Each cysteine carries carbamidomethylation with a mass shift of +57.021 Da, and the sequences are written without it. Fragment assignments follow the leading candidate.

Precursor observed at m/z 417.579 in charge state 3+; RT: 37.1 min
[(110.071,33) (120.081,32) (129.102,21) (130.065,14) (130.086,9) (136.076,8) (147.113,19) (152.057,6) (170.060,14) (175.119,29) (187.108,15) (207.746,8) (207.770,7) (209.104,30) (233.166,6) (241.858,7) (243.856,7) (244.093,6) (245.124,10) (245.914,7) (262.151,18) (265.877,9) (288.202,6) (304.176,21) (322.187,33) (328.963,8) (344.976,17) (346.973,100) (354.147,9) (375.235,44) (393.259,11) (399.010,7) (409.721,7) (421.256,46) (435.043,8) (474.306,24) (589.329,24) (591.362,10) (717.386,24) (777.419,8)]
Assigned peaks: 175.12 = y1 +R, 262.15 = y2 +S, 375.24 = y3 +L, 474.31 = y4 +V, 589.33 = y5 +D, 717.39 = y7 +GA, 209.10 = b2 +HA, 322.19 = b3 +L, 421.26 = b4 +V, 591.36 = b6 +IG, 777.42 = b8 +AD, 245.12 = y2-17, 304.18 = b3-18, 393.26 = a4, 244.09 = GAD internal, 110.07 = Imm-H
Rank 1: HALVIGADVLSR
Estimated confidence: 0.99
Intensity explained: 52%
Backbone bonds with an ion: 10 of 11

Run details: The digest was prepared with trypsin. MS2 spectra: HCD, acquired on Q Exactive.